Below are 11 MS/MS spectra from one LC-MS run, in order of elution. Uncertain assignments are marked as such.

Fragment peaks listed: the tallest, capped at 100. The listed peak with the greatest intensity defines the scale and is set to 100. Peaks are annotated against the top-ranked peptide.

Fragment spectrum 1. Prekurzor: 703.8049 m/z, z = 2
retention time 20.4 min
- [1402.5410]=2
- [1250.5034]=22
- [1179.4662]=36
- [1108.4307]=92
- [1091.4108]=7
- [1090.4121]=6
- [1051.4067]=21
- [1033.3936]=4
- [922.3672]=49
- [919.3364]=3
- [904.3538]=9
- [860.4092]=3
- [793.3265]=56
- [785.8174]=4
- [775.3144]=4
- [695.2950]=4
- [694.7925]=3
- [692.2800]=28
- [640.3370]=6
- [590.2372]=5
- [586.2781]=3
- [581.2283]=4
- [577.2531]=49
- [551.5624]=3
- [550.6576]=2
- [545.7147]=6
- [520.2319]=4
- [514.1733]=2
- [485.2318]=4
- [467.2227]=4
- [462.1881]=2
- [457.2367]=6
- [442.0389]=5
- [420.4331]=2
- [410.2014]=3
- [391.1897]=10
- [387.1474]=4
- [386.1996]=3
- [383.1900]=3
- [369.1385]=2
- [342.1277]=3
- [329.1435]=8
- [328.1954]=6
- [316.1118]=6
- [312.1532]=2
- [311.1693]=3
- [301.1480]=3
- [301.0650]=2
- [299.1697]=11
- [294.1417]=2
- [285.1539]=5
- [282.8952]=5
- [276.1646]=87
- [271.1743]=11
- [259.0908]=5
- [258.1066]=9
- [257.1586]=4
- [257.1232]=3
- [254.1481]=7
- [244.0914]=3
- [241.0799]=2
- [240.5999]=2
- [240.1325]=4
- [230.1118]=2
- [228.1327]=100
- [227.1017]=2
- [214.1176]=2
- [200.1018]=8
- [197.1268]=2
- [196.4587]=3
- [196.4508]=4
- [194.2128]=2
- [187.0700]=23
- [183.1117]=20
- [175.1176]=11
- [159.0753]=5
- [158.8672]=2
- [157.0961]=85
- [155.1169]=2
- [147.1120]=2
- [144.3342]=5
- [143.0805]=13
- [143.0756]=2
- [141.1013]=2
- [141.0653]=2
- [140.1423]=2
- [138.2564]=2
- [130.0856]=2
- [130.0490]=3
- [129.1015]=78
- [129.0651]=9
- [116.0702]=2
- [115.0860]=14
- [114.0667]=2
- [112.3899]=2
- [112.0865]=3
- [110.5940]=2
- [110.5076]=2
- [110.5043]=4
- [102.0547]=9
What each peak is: none
Proposed sequence: no confident match

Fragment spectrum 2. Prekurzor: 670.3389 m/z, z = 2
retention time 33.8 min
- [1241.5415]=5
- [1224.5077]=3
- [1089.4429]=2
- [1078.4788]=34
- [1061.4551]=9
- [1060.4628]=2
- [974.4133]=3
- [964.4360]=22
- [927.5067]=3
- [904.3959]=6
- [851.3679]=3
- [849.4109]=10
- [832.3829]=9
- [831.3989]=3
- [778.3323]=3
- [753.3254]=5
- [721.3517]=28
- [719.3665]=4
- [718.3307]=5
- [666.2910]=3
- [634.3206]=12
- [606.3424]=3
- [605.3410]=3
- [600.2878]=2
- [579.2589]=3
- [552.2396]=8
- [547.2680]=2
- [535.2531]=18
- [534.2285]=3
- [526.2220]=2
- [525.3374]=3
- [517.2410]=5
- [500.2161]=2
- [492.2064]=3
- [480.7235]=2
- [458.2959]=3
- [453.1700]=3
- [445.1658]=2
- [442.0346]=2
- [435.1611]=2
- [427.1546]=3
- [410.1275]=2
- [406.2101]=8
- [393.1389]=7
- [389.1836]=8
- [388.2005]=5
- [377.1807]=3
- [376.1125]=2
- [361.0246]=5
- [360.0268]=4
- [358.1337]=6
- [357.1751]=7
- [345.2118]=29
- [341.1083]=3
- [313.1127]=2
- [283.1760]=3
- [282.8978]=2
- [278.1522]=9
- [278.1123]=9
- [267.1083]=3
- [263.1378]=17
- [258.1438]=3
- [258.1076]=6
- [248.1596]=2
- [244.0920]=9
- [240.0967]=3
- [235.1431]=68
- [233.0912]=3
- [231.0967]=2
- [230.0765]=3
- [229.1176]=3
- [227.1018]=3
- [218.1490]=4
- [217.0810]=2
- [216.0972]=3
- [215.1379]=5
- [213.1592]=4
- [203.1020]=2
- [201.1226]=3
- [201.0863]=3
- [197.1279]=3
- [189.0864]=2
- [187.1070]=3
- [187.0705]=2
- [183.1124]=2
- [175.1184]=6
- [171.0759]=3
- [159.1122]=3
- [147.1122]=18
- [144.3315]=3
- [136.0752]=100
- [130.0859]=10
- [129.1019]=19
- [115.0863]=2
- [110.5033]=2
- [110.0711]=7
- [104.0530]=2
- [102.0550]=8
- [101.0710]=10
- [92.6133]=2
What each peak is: none
Proposed sequence: no reliable match
Part of the spectrum fits: VYNDQSVEQMK (2+, m/z 670.81): y1 147.1122, b2 263.1378, y2 278.1522, b3 377.1807, y3 406.2101, b4 492.2064, y4 535.2531, y5 634.3206, y6 721.3517, y7 849.4109, y8 964.4360, y9 1078.4788, y10 1241.5415

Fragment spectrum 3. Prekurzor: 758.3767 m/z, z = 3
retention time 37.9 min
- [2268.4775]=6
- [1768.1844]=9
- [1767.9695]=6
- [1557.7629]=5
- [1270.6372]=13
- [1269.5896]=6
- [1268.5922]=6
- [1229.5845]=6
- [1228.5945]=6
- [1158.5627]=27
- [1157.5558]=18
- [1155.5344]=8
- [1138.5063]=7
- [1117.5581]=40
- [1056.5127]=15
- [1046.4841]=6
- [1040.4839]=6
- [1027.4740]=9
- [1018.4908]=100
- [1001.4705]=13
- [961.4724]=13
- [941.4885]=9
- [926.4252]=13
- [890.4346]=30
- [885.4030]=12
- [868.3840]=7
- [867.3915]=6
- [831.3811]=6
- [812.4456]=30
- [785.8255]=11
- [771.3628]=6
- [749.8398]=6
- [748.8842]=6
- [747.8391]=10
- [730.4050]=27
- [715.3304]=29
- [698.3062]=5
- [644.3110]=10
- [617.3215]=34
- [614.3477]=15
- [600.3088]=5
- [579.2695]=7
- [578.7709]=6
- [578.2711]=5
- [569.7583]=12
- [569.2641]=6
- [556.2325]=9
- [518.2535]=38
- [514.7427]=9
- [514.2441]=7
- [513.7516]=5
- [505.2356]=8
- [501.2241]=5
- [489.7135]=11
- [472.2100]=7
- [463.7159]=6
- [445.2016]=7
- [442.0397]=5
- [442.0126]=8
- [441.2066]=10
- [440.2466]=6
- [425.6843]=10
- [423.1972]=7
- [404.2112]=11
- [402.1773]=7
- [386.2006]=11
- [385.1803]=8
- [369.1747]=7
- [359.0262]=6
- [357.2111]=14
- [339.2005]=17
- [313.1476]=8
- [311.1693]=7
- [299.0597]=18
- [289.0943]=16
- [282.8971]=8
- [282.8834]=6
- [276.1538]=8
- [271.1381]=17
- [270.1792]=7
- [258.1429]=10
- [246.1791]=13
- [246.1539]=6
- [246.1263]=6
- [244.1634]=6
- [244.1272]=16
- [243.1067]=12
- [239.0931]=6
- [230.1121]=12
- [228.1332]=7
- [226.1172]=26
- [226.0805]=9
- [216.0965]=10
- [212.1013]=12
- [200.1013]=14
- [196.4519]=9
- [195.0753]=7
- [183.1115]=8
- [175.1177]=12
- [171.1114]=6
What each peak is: none
Proposed sequence: no confident match

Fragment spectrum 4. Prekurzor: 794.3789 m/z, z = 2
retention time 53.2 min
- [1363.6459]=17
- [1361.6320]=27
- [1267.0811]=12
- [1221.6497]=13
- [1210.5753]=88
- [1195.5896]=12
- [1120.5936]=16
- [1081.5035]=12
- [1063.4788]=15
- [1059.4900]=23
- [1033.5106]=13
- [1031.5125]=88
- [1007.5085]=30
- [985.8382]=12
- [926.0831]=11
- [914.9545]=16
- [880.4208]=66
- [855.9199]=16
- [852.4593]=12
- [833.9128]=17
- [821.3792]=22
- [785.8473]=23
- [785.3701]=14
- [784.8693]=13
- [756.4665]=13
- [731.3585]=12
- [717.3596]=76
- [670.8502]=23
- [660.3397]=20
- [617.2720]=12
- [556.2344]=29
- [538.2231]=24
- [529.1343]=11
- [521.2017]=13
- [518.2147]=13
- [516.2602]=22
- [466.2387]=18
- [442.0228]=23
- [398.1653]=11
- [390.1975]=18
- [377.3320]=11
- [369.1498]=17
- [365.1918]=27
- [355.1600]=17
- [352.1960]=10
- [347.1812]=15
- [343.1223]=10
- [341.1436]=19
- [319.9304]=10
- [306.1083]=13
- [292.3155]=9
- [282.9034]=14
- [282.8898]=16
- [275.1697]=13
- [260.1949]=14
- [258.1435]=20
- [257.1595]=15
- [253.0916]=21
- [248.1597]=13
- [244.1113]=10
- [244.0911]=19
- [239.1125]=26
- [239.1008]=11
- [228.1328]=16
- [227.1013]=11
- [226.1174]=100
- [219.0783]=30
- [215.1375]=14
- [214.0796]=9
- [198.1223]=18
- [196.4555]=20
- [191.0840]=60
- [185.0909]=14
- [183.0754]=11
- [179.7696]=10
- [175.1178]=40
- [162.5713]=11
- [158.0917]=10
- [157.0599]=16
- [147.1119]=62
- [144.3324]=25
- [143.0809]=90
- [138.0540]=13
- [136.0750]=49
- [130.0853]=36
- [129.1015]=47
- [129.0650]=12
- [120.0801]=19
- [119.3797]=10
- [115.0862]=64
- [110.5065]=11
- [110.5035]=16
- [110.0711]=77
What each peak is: none
Proposed sequence: no peptide assigned

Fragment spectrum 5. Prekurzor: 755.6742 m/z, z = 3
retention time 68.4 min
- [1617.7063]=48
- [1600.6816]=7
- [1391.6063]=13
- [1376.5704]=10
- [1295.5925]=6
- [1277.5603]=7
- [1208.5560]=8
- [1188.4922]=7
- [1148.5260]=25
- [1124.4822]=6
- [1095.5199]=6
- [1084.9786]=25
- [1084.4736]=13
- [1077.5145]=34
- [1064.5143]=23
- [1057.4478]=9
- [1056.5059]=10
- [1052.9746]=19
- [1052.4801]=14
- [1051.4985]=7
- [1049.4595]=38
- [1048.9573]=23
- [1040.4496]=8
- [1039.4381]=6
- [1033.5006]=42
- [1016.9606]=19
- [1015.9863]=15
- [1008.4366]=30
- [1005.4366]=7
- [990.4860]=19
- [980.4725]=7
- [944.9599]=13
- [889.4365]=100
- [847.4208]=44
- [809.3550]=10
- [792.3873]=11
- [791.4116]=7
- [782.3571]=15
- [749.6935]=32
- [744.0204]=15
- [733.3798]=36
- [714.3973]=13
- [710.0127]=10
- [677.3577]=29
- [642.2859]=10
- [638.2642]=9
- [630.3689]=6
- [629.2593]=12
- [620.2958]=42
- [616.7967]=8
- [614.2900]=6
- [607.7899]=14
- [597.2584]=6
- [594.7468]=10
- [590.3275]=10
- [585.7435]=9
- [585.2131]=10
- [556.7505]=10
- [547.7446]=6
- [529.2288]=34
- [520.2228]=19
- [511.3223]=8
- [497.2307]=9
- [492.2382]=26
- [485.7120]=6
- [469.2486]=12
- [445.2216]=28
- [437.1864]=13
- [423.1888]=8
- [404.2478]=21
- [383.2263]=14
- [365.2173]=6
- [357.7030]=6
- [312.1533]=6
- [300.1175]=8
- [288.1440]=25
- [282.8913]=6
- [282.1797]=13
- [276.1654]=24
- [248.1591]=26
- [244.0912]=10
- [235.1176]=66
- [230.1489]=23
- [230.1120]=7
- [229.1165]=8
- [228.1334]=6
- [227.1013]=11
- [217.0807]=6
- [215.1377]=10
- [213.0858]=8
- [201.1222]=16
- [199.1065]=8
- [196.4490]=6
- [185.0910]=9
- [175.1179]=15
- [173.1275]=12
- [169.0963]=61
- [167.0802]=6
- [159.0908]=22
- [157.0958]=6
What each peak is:
248.1591,y2
404.2478,y4
590.3275,y5
677.3577,y6
792.3873,y7
889.4365,y8
445.2216,y8^2+
990.4860,y9
1077.5145,y10
1208.5560,y11
1295.5925,y12
1005.4366,y18^2+
1048.9573,y19^2+
1084.4736,y20^2+
169.0963,b2
469.2486,b5
437.1864,b8^2+
485.7120,b9^2+
1057.4478,b10
529.2288,b10^2+
1188.4922,b11
594.7468,b11^2+
638.2642,b12^2+
1376.5704,b13
230.1489,y2-18
1016.9606,y19-64^2+
1040.4496,y19-17^2+
1052.4801,y20-64^2+
1039.4381,b10-18
520.2228,b10-18^2+
585.7435,b11-18^2+
629.2593,b12-18^2+
228.1334,a3
300.1175,internal PDS
642.2859,internal PDSWGV
159.0908,imm W
1049.4595,y19^2+ M+1
1052.9746,y20-64^2+ M+1
1084.9786,y20^2+ M+1
Proposed sequence: PASGRPM(+15.99)C(+57.02)PSMSTPDSWGVTK
Reliability: fairly high, 90%
Not ruled out: nothing close

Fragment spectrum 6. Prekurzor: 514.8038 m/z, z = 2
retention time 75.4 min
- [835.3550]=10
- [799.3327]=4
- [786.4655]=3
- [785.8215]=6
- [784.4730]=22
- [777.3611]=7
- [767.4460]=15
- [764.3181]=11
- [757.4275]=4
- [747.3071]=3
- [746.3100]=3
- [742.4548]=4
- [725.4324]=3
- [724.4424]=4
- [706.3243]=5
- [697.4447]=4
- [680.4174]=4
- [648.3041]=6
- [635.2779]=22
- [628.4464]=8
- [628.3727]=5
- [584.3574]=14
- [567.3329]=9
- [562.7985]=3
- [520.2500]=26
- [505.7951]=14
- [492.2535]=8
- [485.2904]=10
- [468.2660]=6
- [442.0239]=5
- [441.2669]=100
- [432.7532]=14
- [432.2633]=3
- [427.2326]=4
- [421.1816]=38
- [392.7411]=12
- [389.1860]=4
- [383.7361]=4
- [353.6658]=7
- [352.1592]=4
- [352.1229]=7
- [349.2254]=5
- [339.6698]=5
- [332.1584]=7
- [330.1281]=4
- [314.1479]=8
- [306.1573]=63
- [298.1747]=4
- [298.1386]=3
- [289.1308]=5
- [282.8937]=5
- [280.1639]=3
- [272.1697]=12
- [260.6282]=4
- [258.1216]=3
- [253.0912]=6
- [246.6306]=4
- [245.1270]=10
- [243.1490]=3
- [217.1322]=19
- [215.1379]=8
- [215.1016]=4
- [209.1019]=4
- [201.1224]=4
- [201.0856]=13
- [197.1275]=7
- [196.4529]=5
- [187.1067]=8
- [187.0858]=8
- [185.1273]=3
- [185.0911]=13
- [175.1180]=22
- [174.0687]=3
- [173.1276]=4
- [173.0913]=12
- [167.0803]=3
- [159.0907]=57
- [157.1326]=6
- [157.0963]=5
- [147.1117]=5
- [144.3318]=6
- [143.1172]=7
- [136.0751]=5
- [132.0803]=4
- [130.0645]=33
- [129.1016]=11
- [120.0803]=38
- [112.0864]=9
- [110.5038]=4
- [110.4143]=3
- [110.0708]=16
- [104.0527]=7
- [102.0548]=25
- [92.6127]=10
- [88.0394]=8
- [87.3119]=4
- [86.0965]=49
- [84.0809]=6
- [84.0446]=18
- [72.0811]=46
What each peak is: none
Proposed sequence: unassigned

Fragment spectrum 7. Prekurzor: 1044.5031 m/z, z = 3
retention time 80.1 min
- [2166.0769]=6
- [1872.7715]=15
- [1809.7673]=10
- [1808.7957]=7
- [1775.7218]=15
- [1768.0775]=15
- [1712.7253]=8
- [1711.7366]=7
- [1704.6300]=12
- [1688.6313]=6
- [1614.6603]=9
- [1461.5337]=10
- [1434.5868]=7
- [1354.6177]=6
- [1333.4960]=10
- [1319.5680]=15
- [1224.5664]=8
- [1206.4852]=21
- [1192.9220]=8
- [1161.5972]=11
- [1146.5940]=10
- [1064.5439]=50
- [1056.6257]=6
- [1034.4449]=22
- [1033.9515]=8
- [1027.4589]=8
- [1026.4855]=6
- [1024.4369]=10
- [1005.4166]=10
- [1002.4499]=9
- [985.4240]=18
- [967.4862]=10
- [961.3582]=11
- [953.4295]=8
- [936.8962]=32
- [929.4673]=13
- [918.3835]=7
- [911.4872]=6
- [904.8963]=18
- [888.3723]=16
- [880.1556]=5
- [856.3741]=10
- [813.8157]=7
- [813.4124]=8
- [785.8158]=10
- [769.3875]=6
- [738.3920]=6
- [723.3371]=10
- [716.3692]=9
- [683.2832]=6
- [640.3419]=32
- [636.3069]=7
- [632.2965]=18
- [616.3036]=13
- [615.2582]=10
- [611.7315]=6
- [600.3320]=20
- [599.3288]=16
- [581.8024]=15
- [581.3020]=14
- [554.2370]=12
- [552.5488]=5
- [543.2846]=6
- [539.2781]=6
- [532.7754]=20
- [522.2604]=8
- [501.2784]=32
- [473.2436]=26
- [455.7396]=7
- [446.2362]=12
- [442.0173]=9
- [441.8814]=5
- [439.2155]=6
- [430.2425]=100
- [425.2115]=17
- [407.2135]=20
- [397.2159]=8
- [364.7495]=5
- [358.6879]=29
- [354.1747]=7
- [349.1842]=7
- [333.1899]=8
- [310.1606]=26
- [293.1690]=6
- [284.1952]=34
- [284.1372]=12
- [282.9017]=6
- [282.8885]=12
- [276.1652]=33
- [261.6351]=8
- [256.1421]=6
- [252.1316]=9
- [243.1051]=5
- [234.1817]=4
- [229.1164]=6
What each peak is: none
Proposed sequence: unidentified

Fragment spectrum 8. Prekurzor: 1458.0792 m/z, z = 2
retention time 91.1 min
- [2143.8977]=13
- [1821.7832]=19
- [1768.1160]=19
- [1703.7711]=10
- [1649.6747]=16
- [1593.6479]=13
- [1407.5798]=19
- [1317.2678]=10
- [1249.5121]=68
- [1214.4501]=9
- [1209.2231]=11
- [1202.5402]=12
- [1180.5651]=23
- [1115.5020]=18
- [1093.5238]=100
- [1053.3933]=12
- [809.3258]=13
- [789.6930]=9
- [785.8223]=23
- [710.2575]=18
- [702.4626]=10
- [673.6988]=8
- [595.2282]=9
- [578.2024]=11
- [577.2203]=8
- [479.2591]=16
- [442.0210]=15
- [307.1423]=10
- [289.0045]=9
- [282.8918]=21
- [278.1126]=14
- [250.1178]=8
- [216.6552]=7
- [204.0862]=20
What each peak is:
307.1423,y2
595.2282,y4
710.2575,y5
809.3258,y6
1053.3933,y8
1249.5121,y10
1407.5798,y12
1649.6747,y15
278.1126,b2
577.2203,y4-18
578.2024,y4-17
250.1178,a2
Proposed sequence: YNNYGC(+57.02)YC(+57.02)GLGGQGTPVDEVDQC(+57.02)C(+57.02)K with an M+1 precursor
Reliability: fairly high, 90%
Not ruled out: nothing close

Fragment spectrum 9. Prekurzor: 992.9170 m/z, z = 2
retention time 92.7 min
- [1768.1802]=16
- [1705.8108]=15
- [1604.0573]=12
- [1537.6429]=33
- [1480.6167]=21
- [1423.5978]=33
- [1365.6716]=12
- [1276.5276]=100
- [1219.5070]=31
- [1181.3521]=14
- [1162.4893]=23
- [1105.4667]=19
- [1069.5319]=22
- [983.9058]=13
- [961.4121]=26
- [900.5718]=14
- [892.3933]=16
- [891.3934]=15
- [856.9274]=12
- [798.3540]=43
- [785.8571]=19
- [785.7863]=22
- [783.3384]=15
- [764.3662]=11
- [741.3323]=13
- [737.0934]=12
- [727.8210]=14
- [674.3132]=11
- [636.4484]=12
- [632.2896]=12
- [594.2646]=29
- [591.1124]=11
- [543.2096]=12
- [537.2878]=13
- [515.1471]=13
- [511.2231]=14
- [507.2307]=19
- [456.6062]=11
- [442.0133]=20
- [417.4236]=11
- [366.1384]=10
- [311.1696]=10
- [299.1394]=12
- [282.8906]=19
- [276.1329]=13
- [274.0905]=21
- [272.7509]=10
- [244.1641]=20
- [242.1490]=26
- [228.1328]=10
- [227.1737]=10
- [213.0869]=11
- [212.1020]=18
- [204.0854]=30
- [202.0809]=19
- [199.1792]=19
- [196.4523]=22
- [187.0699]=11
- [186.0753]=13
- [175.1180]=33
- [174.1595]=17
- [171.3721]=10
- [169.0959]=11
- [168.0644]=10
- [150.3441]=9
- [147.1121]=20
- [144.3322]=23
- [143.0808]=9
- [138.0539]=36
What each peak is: none
Proposed sequence: no peptide assigned

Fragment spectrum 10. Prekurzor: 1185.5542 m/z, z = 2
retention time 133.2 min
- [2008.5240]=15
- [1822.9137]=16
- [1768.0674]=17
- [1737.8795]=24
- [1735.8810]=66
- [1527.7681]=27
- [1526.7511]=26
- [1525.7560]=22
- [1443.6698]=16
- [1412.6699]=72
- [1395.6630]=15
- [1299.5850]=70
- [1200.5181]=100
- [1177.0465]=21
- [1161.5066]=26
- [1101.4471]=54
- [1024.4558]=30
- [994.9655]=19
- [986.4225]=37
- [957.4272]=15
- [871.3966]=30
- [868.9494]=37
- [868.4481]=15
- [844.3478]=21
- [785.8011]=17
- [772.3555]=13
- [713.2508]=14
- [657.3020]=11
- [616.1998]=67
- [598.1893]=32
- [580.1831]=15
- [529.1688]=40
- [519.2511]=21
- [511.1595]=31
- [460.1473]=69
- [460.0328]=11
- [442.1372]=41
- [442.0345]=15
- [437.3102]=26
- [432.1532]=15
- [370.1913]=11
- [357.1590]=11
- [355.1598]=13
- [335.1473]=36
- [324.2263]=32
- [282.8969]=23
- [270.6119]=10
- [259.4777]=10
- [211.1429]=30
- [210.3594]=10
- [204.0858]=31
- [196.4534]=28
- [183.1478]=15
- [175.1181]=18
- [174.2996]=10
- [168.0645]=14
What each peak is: none
Proposed sequence: no reliable match

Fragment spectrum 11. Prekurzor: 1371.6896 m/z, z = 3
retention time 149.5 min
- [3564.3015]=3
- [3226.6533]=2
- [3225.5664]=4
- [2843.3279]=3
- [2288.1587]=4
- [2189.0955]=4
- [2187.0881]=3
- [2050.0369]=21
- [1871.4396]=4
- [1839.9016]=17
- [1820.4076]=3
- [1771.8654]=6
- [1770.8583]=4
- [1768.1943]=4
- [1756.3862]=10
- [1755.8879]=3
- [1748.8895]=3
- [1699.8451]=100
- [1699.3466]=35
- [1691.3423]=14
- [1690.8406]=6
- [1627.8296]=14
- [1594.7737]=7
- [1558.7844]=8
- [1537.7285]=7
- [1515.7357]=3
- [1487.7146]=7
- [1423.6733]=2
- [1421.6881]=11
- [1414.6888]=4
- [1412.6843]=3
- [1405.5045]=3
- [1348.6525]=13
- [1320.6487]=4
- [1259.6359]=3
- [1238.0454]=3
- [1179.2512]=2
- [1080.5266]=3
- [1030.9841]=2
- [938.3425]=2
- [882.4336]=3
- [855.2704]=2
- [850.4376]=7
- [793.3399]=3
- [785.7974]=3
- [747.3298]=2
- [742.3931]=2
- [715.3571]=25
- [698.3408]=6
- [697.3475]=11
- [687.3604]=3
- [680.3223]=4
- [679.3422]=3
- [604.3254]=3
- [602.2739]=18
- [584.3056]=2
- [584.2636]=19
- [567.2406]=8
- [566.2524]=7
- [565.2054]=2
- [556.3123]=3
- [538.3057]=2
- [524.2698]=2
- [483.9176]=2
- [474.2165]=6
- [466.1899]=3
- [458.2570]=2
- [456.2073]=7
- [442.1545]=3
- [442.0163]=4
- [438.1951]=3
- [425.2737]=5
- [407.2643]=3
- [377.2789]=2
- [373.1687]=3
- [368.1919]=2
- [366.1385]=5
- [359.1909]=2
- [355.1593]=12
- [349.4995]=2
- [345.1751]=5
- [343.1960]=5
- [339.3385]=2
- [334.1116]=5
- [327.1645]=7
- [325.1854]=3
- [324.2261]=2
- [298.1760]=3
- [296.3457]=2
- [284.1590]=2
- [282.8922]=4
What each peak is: none
Proposed sequence: unidentified

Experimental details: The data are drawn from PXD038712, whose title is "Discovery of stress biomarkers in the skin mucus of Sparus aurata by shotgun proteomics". Sample from Sparus aurata. Gilthead seabream were exposed to mild and more intense levels of different stressors (overcrowding, repeated net-handling, hypoxia) in triplicate tanks, with four fish per tank sampled. Skin mucus proteomes were profiled by shotgun proteomics to find minimally invasive stress biomarkers and stress-related pathway changes. Sample conditions: material: skin mucus; treatment: hypoxia. The proteins had been digested by trypsin. Data were collected on Q Exactive.